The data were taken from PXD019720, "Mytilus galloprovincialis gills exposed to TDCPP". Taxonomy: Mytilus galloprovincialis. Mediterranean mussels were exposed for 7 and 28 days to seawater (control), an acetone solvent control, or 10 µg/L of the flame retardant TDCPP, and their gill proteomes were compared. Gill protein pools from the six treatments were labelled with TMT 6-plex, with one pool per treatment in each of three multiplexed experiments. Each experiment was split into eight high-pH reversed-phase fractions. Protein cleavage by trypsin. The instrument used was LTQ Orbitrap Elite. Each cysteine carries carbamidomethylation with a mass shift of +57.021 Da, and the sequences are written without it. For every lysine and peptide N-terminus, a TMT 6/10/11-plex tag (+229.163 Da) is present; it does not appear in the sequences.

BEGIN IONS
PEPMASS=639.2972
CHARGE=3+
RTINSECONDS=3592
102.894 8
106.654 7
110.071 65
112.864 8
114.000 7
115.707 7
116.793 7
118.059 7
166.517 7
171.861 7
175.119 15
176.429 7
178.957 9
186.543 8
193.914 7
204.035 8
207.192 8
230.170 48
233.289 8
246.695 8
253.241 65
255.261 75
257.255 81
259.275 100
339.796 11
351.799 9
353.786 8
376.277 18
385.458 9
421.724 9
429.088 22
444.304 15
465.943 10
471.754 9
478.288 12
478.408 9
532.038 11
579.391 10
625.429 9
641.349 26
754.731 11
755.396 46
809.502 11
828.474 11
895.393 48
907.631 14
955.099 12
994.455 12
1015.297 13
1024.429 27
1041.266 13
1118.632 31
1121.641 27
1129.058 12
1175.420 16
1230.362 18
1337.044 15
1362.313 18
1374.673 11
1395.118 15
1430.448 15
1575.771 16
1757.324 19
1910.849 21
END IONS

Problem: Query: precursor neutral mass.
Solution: With 1.00728 as the proton mass, (m/z − 1.00728) × 3 = 1914.870 Da.

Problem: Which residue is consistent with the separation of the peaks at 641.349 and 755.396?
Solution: The distance between the peaks is 114.047, which fits the residue mass of asparagine (N), 114.043.

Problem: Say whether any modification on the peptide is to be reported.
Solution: No modification to report.

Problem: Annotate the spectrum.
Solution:
175.12  y1
895.39  y7
1024.43  y8
478.29  b2
641.35  b3
755.40  b4
110.07  immonium H
230.17  whole tag

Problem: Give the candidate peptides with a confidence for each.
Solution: TFYNHEGQYNEER
P(correct): 99%

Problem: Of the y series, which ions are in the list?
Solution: y1, y7 and y8.

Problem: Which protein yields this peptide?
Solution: Uncharacterized protein (MGAL_10B020840, A0A8B6FGP2), residues 428 to 440 (not unique: other genes encoding it, 1).

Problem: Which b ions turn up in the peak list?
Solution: b2, b3 and b4.